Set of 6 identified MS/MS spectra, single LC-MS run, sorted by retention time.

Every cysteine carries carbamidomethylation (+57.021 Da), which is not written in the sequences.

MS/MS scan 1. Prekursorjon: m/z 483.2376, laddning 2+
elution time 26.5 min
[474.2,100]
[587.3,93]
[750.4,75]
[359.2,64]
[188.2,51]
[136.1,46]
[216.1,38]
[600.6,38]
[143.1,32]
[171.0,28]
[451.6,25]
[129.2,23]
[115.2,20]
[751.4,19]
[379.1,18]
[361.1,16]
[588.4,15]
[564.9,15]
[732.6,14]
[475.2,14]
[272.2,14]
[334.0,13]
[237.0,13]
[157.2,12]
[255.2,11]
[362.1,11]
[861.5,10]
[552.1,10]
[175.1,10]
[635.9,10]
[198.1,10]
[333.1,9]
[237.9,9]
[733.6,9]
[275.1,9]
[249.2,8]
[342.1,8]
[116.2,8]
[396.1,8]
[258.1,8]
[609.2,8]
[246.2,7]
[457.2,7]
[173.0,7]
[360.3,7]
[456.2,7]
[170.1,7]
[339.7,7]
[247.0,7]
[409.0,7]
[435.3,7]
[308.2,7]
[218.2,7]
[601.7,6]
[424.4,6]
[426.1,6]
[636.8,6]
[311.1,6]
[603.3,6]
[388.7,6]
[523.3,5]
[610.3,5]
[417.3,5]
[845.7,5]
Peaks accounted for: y5+ at 587.3 | y6+ at 750.4 | y3+ at 359.2 | a2+ at 188.2 | imm. Y at 136.1 | b2+ at 216.1 | y6+ M+1 at 751.4 | b3+ at 379.1 | b3-H2O+ at 361.1 | y5+ M+1 at 588.4 | y2+ at 272.2 | y1-H2O+ at 157.2 | y2-NH3+ at 255.2 | y1+ at 175.1 | b2-H2O+ at 198.1 | y3-NH3+ at 342.1 | y4-NH3+ at 457.2 | y3+ M+1 at 360.3 | y4-H2O+ at 456.2
Candidates, best first:
1. NTYLDSPR (99%)
Cleavages seen: 5 of 7 | Organism: Methylorubrum extorquens

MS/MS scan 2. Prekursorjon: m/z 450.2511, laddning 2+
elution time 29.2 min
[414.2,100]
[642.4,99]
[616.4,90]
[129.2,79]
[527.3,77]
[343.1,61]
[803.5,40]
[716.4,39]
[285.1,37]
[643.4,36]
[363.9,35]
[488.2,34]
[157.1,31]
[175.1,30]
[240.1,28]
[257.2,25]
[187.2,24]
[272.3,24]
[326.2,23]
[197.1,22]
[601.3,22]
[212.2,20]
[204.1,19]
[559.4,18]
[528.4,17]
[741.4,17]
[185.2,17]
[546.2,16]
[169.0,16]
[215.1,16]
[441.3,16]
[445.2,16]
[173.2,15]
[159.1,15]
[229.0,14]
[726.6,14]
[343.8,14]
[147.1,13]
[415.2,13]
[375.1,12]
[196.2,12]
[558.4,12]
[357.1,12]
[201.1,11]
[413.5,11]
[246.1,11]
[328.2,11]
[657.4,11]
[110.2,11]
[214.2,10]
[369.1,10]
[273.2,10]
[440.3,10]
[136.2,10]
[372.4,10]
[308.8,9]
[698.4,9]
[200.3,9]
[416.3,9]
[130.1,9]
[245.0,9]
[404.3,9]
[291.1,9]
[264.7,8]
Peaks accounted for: y4+ at 414.2 | y6+ at 642.4 | y5+ at 527.3 | y3+ at 343.1 | y6+ M+1 at 643.4 | y1-H2O+ at 157.1 | y1+ at 175.1 | b3-H2O+ at 240.1 | y3-NH3+ at 326.2 | y5+ M+1 at 528.4 | y7+ at 741.4 | precursor-H2O++ at 441.3 | b2+ at 159.1 | y4+ M+1 at 415.2 | y2+ at 246.1
Candidates, best first:
1. GTVDLAPAR (99%)
Cleavages seen: 7 of 8 | Organism: Methylorubrum extorquens

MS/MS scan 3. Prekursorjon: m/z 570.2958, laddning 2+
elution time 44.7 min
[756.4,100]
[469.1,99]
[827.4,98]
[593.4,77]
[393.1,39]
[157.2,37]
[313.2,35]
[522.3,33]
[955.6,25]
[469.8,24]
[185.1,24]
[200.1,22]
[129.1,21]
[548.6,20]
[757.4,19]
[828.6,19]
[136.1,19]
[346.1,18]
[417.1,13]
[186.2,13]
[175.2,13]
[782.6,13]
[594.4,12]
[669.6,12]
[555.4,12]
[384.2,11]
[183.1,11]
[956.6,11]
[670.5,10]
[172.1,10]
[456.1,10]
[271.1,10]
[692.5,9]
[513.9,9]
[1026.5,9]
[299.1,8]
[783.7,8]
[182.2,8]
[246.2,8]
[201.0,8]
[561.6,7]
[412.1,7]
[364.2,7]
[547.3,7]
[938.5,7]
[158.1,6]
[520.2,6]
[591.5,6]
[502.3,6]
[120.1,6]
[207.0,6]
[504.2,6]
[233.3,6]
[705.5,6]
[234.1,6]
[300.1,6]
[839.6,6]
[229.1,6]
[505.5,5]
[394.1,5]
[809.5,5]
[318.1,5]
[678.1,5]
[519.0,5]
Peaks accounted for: y6+ at 756.4 | y7+ at 827.4 | y5+ at 593.4 | y3+ at 393.1 | a2+ at 157.2 | b3+ at 313.2 | y4+ at 522.3 | y8+ at 955.6 | b2+ at 185.1 | y6+ M+1 at 757.4 | y7+ M+1 at 828.6 | imm. Y at 136.1 | y1+ at 175.2 | y5+ M+1 at 594.4 | b4+ at 384.2 | y8+ M+1 at 956.6 | y9++ at 513.9 | y9+ at 1026.5 | y2+ at 246.2 | precursor-H2O++ at 561.6 | b5+ at 547.3 | y8-NH3+ at 938.5 | imm. F at 120.1 | y2-NH3+ at 229.1 | y3+ M+1 at 394.1 | y7-H2O+ at 809.5
Candidates, best first:
1. LAQAYAEFAR (99%)
Cleavages seen: 9 of 9

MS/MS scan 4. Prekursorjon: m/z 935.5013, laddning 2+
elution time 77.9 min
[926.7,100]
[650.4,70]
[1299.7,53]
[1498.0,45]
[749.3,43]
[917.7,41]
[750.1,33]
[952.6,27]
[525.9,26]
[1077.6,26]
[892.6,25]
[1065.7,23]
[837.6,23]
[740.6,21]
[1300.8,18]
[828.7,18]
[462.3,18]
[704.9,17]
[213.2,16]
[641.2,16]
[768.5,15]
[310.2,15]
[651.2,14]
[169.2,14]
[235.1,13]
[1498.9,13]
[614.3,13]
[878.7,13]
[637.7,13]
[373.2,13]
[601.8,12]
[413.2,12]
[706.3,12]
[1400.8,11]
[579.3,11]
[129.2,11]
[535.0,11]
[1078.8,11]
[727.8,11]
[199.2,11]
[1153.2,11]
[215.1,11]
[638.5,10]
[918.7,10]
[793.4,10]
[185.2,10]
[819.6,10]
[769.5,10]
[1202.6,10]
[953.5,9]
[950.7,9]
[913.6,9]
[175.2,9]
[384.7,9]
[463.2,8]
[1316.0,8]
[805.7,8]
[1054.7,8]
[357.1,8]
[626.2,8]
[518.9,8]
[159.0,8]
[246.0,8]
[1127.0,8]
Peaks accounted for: precursor-H2O++ at 926.7 | b7-H2O+ or y11++ at 650.4 | y11+ at 1299.7 | y13+ at 1498.0 | y13++ at 749.3 | y8+ at 952.6 | y9+ at 1065.7 | y7+ at 837.6 | y11+ M+1 at 1300.8 | y15++ at 828.7 | y13+ M+1 at 1498.9 | b4+ at 373.2 | y10++ at 601.8 | y12+ at 1400.8 | y7-H2O+ or y15-H2O++ at 819.6 | y8+ M+1 at 953.5 | y1+ at 175.2
Candidates, best first:
1. LTGTPTPHIDTVFALMR (99%)
Cleavages seen: 9 of 16 | Organism: Methylorubrum extorquens

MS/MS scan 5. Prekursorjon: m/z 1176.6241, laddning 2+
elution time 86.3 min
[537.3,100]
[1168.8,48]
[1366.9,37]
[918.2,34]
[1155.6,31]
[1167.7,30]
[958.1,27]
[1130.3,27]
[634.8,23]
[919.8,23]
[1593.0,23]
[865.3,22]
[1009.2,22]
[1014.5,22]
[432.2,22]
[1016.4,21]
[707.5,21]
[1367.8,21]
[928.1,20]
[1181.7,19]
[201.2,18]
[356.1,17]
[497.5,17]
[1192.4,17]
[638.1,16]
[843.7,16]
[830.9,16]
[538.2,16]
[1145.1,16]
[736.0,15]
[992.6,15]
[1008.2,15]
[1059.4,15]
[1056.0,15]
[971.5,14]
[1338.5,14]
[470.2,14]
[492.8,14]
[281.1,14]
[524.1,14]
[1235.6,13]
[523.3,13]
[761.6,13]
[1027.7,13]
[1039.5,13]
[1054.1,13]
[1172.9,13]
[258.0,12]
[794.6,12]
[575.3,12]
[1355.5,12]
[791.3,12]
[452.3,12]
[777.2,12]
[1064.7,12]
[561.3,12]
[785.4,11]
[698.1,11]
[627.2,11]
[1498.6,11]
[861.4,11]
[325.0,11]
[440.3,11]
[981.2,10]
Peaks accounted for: y5+ at 537.3 | y13+ at 1366.9 | y17++ at 918.2 | precursor-H2O++ at 1167.7 | y9+ at 919.8 | y15+ at 1593.0 | y7+ at 707.5 | y13+ M+1 at 1367.8 | y11+ at 1181.7 | y5+ M+1 at 538.2 | y4+ at 440.3
Candidates, best first:
1. EMAADNKLLGQFDLVGIPPAPR (90%)
Cleavages seen: 8 of 21 | Organism: Methylorubrum extorquens

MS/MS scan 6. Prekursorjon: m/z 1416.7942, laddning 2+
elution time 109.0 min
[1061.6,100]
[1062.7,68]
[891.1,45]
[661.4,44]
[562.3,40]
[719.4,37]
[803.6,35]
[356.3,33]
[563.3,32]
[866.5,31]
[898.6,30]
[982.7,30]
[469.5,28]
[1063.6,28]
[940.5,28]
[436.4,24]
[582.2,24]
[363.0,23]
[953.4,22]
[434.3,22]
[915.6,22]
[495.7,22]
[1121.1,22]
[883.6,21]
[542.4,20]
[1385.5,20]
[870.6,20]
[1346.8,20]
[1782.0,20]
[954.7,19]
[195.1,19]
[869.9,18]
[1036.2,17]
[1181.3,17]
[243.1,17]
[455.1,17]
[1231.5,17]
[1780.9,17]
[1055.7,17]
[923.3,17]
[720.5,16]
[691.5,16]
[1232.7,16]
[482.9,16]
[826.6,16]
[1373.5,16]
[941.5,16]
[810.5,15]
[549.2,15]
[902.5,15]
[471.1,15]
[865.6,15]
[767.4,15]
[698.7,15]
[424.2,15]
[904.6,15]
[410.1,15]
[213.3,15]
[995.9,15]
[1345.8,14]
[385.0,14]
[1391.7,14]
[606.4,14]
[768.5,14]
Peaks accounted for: y11+ at 1061.6 | y11+ M+1 at 1062.7 | y7+ at 661.4 | y6+ at 562.3 | b3+ at 356.3 | b9+ at 982.7 | b4+ at 469.5 | y4+ at 434.3 | b8+ at 883.6 | y13+ at 1231.5 | y13+ M+1 at 1232.7 | b7+ at 826.6 | y9+ or b8-H2O+ at 865.6
Candidates, best first:
1. LLELLDEGVAPPAAVIGIPVGFVGAAESK (90%)
Cleavages seen: 10 of 28

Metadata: Species sampled: Methylorubrum extorquens PA1. Proteolysis: trypsin. MS2 spectra: HCD, acquired on Orbitrap Fusion. Fragments were measured at unit resolution, so match them within 0.5 m/z.